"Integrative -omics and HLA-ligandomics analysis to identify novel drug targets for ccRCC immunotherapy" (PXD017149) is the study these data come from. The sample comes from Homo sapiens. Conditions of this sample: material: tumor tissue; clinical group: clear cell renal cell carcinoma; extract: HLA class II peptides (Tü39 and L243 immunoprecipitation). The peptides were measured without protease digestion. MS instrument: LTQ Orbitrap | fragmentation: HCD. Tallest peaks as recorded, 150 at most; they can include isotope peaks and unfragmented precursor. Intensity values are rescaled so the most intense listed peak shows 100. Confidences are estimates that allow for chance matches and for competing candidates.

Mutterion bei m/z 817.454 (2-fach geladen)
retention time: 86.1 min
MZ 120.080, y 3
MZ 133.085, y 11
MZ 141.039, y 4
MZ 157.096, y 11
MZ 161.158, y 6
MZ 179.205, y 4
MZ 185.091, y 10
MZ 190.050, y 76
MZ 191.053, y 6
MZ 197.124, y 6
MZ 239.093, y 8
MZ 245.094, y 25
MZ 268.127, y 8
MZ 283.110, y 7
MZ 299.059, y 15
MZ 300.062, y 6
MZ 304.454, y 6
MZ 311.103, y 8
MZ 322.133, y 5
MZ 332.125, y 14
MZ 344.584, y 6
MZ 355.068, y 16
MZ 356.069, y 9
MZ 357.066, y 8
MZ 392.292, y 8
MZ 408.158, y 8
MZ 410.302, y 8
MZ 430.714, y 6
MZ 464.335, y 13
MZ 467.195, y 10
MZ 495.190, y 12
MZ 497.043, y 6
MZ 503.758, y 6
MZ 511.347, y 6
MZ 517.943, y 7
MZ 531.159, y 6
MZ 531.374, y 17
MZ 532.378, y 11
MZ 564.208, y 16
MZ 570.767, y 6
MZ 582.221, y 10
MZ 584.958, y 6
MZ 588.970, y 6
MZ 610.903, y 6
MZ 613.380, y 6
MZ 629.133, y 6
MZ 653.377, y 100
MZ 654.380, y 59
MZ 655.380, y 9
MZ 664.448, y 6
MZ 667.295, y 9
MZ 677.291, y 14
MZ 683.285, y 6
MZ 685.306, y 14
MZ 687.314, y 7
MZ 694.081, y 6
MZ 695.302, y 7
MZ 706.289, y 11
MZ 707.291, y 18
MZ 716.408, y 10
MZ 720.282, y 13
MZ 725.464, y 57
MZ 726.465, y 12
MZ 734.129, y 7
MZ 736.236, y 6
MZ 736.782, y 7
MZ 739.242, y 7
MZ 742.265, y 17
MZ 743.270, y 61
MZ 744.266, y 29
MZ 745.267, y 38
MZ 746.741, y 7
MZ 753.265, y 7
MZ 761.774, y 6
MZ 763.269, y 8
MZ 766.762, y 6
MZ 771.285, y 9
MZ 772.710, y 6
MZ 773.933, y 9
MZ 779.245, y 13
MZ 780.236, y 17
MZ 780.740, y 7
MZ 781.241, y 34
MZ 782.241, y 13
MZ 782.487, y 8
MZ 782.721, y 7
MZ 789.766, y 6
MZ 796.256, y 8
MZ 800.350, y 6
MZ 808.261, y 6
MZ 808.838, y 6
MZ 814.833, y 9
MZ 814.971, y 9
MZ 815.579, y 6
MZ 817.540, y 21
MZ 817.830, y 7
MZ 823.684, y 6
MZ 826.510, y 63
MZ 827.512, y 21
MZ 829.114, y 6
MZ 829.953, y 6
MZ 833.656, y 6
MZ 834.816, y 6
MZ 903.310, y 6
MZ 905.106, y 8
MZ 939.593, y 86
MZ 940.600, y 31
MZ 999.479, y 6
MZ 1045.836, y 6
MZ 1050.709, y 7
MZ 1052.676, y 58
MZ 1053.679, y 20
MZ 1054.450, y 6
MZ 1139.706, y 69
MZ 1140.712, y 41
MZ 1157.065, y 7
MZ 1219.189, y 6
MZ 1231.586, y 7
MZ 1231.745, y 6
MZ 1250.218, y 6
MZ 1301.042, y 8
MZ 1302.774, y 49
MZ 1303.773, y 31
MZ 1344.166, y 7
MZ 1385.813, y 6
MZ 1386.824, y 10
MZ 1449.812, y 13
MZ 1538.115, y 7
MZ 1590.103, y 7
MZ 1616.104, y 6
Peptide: SPM[Oxidation]YSIITPNILRL, secure
Modifications: oxidation on M3 | Theoretical neutral mass: 1632.8909 Da | Matched intensity: 38% | Bonds covered: 8 of 13
Fragment assignments: y6 725.464, y7 826.510, y8 939.593, y9 1052.676, y10 1139.706, y11 1302.774, y12 1449.812, y13++ 773.933, b2 185.091, b3 332.125, b4 495.190, b5 582.221, b6 695.302, y12-CH4SO 1385.813, y12-H2O++ 716.408, b3-CH4SO 268.127, b5-H2O 564.208, b6-H2O 677.291, a2 157.096, a4 467.195, internal PM[Oxidation]Y 408.158, y6 M+1 726.465, y7 M+1 827.512, y8 M+1 940.600, y9 M+1 1053.679, y10 M+1 1140.712, y11 M+1 1303.773, y12-CH4SO M+1 1386.824